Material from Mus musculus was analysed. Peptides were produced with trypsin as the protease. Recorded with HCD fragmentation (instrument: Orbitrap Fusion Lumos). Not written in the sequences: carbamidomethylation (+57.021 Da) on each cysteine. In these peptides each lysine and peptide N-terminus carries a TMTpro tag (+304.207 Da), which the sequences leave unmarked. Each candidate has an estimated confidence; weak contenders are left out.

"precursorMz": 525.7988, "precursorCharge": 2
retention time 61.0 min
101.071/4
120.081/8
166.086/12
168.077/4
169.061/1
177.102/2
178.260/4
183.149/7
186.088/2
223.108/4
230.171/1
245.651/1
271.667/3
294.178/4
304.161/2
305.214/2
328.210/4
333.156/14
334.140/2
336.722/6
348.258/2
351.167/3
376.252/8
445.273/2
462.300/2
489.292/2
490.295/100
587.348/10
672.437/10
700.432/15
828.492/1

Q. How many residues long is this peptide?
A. A total of 7 residues.

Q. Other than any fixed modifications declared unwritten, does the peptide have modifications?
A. Modifications to report: none.

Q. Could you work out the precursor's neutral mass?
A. Taking the proton mass 1.00728 off the m/z and then multiplying by 2 gives 1049.583 Da.

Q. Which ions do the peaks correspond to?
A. immonium Q = 101.071 | immonium F = 120.081 | y1 = 166.086 | internal QG = 186.088 | y2 = 223.108 | intact tag = 305.214 | y3-18 = 333.156 | y3-17 = 334.140 | a1 = 348.258 | y3 = 351.167 | b1 = 376.252 | a2 = 462.300 | b2 = 490.295 | b3 = 587.348 | a4 = 672.437 | b4 = 700.432 | b5 = 828.492

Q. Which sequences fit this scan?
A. ANPIQGF
Match confidence: high